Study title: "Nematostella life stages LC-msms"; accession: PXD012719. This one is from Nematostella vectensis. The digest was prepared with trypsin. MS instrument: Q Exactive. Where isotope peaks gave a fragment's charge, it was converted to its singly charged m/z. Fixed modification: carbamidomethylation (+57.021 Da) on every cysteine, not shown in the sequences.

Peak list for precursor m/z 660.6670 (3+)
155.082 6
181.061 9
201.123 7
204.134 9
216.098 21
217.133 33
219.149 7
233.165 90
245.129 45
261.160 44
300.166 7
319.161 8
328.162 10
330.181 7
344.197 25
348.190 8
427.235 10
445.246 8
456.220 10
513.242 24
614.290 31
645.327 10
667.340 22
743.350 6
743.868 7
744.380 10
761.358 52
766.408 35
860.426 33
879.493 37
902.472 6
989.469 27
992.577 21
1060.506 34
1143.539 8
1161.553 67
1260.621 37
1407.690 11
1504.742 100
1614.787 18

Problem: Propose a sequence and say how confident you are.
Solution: FLSQPFVTAEVFTGHDGK, secure

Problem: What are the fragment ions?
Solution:
m/z 1504.742: y14
m/z 233.165: a2
m/z 1161.553: y11
m/z 761.358: y7
m/z 245.129: internal PF
m/z 261.160: b2
m/z 1260.621: y12
m/z 1060.506: y10
m/z 860.426: y8
m/z 217.133: internal PF-CO
m/z 614.290: y6
m/z 989.469: y9
m/z 344.197: internal PFV
m/z 513.242: y5
m/z 216.098: internal SQ
m/z 1614.787: y15-H2O
m/z 1407.690: y13
m/z 645.327: internal PFVTAE
m/z 456.220: y4
m/z 204.134: y2
m/z 348.190: b3
m/z 1143.539: y11-H2O
m/z 319.161: y3
m/z 445.246: internal PFVT
m/z 743.868: y14-H2O++
m/z 330.181: b3-H2O
m/z 201.123: internal LS
m/z 902.472: b8-H2O
m/z 743.350: y7-H2O